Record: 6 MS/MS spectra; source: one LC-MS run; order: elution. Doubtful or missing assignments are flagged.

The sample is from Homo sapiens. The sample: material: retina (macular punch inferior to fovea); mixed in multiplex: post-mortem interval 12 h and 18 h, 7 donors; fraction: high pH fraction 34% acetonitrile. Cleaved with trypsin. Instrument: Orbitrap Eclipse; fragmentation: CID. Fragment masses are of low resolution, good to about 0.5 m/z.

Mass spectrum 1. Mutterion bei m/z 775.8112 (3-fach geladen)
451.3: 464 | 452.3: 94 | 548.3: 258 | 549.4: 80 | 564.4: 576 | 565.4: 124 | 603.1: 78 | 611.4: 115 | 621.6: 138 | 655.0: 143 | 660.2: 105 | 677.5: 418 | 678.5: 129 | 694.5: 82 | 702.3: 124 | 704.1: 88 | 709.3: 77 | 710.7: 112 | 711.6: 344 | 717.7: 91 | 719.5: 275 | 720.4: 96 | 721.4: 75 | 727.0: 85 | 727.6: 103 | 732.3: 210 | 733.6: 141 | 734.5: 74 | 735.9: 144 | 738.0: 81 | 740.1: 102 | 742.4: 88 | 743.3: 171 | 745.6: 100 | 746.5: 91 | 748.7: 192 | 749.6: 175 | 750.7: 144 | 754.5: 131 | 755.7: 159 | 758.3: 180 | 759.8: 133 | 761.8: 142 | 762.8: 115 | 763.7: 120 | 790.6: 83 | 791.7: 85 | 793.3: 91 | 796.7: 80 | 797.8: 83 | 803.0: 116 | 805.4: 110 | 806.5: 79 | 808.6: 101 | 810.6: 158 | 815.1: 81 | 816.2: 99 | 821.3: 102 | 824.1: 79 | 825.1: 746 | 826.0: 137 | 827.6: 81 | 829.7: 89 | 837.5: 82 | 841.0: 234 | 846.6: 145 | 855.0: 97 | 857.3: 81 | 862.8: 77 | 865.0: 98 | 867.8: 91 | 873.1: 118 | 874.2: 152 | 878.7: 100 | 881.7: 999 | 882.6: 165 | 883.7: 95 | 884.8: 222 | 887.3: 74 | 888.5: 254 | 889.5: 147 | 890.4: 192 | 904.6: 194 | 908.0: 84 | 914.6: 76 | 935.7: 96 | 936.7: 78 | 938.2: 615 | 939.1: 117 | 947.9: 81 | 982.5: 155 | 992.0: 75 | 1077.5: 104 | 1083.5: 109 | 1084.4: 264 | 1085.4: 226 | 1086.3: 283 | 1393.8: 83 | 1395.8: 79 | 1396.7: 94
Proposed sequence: (+304.21)-QN(+0.98)GGLIPVHSLNLLLK(+304.21)
Reliability: 80%
Runners-up: (+304.21)-Q(+0.98)NGGLIPVHSLNLLLK(+304.21) (15%)
Measured neutral mass: 2324.412 Da
Fragment ions (best match):
- y1, 451.3
- y1 isotope, 452.3
- b2, 548.3
- b2 isotope, 549.4
- y2, 564.4
- y2 isotope, 565.4
- b9++, 611.4
- y8++, 621.6
- b10++, 655.0
- y3, 677.5
- y3 isotope, 678.5
- b11++, 711.6
- y10++, 719.5
- y4, 790.6
- b13++, 825.1
- b14++, 881.7
- b6, 888.5
- y5, 904.6
- b15++, 938.2

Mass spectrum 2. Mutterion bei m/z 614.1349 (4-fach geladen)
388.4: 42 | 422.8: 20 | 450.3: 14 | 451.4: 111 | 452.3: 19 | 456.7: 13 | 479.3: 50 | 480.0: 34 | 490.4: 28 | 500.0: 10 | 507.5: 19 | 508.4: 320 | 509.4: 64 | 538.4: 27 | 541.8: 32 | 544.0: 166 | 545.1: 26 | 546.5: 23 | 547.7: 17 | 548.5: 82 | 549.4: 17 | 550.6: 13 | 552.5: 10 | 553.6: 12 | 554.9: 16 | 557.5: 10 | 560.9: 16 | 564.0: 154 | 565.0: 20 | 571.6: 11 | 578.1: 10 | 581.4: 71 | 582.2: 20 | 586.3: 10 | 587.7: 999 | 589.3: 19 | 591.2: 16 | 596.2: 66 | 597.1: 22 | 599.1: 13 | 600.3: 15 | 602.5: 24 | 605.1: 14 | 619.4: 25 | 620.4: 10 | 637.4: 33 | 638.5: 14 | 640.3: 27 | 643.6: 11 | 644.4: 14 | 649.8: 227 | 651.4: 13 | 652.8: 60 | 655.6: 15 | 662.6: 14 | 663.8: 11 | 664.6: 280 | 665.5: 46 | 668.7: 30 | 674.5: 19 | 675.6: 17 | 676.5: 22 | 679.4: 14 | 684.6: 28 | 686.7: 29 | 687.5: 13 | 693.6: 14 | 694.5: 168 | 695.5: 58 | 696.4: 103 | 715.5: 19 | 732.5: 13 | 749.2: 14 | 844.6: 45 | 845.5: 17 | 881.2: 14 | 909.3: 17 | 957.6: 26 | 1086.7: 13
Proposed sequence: (+304.21)-ILLAELEQLK(+304.21)GQ(+0.98)GK(+304.21)
Reliability: 95%
Bond coverage: 8 of 13 | Measured neutral mass: 2452.510 Da
Fragment ions:
- y1, 451.4
- y1 isotope, 452.3
- y2-H2O, 490.4
- y2, 508.4
- y2 isotope, 509.4
- b7++, 544.0
- y5++, 564.0
- y3-H2O, 619.4
- y3-H2O isotope, 620.4
- y3, 637.4
- y3 isotope, 638.5
- b9++, 664.6
- y7++, 684.6
- y4, 694.5
- y4 isotope, 695.5
- b5, 844.6
- b5 isotope, 845.5
- b6, 957.6

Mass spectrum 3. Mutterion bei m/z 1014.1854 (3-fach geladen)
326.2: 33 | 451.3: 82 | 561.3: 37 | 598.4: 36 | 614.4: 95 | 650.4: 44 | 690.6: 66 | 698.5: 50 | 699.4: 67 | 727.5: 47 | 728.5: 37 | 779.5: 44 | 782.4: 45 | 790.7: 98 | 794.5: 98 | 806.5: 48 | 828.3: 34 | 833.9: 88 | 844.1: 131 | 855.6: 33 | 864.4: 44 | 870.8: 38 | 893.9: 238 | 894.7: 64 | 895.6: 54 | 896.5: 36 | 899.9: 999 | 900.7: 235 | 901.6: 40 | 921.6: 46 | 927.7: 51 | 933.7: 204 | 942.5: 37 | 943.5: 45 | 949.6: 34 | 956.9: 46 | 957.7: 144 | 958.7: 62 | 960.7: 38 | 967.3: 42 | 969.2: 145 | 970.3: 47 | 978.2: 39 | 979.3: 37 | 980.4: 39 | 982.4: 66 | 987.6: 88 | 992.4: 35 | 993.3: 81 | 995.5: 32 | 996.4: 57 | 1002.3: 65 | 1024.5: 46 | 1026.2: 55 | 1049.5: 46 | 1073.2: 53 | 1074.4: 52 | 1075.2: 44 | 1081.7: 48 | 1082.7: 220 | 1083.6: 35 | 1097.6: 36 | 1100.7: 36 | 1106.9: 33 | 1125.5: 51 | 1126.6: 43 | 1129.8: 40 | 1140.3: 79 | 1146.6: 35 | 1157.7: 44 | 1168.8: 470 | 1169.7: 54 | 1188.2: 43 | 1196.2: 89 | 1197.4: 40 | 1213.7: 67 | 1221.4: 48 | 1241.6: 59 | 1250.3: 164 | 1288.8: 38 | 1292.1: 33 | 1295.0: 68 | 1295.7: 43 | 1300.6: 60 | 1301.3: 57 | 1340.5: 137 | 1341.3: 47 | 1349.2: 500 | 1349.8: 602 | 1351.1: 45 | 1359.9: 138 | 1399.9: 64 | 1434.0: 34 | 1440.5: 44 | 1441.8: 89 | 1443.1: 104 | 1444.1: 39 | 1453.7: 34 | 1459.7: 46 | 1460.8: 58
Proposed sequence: (+304.21)-C(+57.02)GFLLWC(+57.02)M(+15.99)APSPSN(+0.98)GAELLYK(+304.21) at M+1
Reliability: 90%
Bond coverage: 9 of 20 | Measured neutral mass: 3039.534 Da (M+1 peak)
Fragment ions:
- y1, 451.3
- y2, 614.4
- y3, 727.5
- b4, 782.4
- y12++, 790.7
- y14++, 899.9
- y16++, 1073.2
- b6, 1081.7
- y7, 1097.6
- y17++, 1129.8
- b7, 1241.6
- b9-H2O, 1441.8
- b9, 1459.7

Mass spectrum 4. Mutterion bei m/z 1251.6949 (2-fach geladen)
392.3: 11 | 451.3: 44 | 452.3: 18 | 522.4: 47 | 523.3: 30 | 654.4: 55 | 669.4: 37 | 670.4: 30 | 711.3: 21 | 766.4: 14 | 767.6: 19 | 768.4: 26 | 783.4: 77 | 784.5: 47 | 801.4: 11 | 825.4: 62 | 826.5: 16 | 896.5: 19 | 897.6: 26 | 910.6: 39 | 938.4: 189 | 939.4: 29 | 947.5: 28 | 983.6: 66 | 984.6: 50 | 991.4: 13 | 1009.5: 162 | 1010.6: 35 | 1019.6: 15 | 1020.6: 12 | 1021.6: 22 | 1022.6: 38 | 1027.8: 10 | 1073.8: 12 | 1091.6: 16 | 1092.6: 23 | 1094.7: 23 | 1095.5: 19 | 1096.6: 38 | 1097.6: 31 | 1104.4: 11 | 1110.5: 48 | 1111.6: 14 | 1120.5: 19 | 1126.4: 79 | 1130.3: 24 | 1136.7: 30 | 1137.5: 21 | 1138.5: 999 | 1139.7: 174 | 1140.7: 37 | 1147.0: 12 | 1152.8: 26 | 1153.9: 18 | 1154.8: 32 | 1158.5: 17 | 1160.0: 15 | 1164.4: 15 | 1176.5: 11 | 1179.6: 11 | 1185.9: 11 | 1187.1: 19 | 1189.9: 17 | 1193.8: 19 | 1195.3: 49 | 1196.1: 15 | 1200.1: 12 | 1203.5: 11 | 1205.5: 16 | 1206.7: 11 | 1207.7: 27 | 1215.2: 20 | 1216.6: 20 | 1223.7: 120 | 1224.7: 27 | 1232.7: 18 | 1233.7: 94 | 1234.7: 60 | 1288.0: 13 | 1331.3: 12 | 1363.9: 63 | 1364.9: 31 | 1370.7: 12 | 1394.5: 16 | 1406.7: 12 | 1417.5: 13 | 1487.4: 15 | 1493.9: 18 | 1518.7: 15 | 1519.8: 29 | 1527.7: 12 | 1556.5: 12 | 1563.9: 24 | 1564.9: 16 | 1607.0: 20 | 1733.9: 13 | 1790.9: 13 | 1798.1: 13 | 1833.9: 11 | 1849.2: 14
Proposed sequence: (+304.21)-SMMGGGLAEIPGLSINFAK(+304.21) at M+1
Reliability: 99%
Bond coverage: 14 of 18 | Measured neutral mass: 2501.375 Da (M+1 peak)
Fragment ions:
- y1, 451.3
- y1 isotope, 452.3
- y2, 522.4
- b2, 523.3
- b3, 654.4
- y3, 669.4
- b4, 711.3
- b5, 768.4
- y4, 783.4
- y4 isotope, 784.5
- b6, 825.4
- b6 isotope, 826.5
- a7, 910.6
- b7, 938.4
- b7 isotope, 939.4
- y6, 983.6
- y6 isotope, 984.6
- b8, 1009.5
- b8 isotope, 1010.6
- y7, 1096.6
- y7 isotope, 1097.6
- a9, 1110.5
- y8-NH3, 1136.7
- y8-NH3 isotope, 1137.5
- b9, 1138.5
- b9 isotope, 1139.7
- a10, 1223.7
- b10-H2O or y9-NH3, 1233.7
- y10, 1363.9
- y10 isotope, 1364.9
- y12, 1563.9
- y12 isotope, 1564.9

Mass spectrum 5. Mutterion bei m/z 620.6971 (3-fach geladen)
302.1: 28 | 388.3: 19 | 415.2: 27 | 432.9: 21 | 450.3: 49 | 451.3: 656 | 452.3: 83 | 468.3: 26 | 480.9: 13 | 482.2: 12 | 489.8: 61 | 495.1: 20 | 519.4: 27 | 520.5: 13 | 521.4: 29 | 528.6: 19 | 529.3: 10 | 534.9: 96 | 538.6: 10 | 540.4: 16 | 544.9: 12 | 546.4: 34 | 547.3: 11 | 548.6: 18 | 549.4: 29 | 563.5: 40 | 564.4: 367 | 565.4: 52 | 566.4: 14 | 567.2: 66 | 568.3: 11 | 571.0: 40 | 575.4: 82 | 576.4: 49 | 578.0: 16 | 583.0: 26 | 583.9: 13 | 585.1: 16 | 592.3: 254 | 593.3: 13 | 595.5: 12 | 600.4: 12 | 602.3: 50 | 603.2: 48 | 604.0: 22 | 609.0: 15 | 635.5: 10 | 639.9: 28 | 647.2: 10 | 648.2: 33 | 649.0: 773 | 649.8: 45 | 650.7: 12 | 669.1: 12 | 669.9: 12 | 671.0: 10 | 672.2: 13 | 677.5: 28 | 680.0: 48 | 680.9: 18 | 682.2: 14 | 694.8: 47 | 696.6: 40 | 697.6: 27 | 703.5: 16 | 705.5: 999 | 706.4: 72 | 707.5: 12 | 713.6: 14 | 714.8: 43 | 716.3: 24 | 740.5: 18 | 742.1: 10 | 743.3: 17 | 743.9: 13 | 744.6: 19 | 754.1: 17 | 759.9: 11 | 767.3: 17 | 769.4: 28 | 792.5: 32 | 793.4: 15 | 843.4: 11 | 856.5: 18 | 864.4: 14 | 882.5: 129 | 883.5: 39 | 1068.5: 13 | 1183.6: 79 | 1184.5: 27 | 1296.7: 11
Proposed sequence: (+304.21)-YVN(+0.98)SIWDLLK(+304.21)
Reliability: 98%
Bond coverage: 8 of 9 | Measured neutral mass: 1859.069 Da
Fragment ions:
- y1, 451.3
- y1 isotope, 452.3
- b1, 468.3
- y5++, 489.8
- b6++, 534.9
- b2-H2O, 549.4
- y2, 564.4
- y2 isotope, 565.4
- b2, 567.2
- b2 isotope, 568.3
- b7++, 592.3
- b8-H2O++, 639.9
- b8++, 649.0
- y3, 677.5
- b9++, 705.5
- b4, 769.4
- y4, 792.5
- y4 isotope, 793.4
- b5, 882.5
- b5 isotope, 883.5
- b7, 1183.6
- b7 isotope, 1184.5

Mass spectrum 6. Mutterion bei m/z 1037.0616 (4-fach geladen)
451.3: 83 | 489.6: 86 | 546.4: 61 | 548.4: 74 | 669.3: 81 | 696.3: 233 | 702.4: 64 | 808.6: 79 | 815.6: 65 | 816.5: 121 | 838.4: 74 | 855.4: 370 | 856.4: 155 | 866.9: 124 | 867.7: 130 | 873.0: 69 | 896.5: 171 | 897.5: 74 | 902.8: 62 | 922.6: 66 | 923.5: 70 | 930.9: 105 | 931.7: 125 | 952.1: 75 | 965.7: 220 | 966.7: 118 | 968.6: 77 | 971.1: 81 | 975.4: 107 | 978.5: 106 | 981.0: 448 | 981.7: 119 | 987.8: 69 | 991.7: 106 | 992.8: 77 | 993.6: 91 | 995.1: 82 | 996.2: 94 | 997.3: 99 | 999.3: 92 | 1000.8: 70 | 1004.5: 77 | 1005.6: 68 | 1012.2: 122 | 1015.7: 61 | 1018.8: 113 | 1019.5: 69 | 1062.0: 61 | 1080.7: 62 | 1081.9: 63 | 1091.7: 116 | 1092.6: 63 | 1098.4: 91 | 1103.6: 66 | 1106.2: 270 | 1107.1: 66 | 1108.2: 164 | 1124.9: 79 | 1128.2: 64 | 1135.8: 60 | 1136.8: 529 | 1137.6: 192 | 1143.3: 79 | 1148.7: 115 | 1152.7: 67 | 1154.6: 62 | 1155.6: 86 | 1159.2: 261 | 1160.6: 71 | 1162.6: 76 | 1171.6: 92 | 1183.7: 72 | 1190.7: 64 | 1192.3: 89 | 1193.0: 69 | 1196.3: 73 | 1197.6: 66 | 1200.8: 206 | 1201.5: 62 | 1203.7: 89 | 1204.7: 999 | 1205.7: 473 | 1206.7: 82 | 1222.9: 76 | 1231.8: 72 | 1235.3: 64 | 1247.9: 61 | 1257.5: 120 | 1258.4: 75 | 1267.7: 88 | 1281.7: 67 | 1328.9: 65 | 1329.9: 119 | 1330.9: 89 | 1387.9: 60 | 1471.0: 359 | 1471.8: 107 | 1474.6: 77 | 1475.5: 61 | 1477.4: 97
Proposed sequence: (+304.21)-NSPVFELLPC(+57.02)GIIQGEPGAQPQLITFHPSFNK(+304.21) at M+1
Reliability: 99%
Bond coverage: 13 of 31 | Measured neutral mass: 4144.217 Da (M+1 peak)
Fragment ions:
- y1, 451.3
- y16+++, 696.3
- b4, 702.4
- y5, 896.5
- y5 isotope, 897.5
- b6, 978.5
- y24+++, 981.0
- y15++, 995.1
- y25+++, 1018.8
- b7, 1091.7
- b7 isotope, 1092.6
- y17++, 1108.2
- y18++, 1136.8
- y7-H2O, 1162.6
- y19++, 1200.8
- b8, 1204.7
- b8 isotope, 1205.7
- y20++, 1257.5
- y8, 1281.7
- y24++, 1471.0